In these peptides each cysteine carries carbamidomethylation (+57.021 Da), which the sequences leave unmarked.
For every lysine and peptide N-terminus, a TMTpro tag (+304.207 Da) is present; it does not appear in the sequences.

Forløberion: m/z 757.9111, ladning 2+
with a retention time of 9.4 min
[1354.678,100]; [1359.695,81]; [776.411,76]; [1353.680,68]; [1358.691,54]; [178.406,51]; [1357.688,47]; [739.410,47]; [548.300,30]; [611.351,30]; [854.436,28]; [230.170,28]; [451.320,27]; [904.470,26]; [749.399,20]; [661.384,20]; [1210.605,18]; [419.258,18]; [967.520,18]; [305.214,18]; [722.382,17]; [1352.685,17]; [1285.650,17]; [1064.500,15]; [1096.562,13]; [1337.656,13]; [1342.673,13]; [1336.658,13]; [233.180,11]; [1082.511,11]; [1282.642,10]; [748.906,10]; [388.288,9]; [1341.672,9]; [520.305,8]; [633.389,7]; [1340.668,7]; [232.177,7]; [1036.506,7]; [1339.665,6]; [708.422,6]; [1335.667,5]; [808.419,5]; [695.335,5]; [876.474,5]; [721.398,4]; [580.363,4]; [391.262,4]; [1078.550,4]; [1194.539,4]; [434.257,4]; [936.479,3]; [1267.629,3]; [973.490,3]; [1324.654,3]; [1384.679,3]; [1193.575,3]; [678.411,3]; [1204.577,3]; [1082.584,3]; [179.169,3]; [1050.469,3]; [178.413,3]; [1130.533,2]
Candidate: NELDQCK
Confidence in the match: confident, 99%
Molecular formula: C51[13C]14H109N13[15N]4O21S
Calculated monoisotopic mass: 1513.8056 Da
Protein match: Kinesin-like protein KIF11 (KIF11, P52732)
Order not shown by the fragments: none
Ions assigned: {"451.320": "y1", "611.351": "y2", "739.410": "y3", "854.436": "y4", "967.520": "y5", "1096.562": "y6", "419.258": "b1", "548.300": "b2", "661.384": "b3", "776.411": "b4", "904.470": "b5", "1064.500": "b6", "721.398": "y3-H2O", "722.382": "y3-NH3", "1078.550": "y6-H2O", "391.262": "a1", "520.305": "a2", "633.389": "a3", "876.474": "a5", "1036.506": "a6", "748.906": "precursor-H2O++", "749.399": "precursor-NH3++", "305.214": "cleaved tag"}

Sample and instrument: Organism(s): Homo sapiens. Proteolysis was carried out with trypsin. The peptide ions were fragmented by HCD; the mass spectrometer was Orbitrap Fusion Lumos.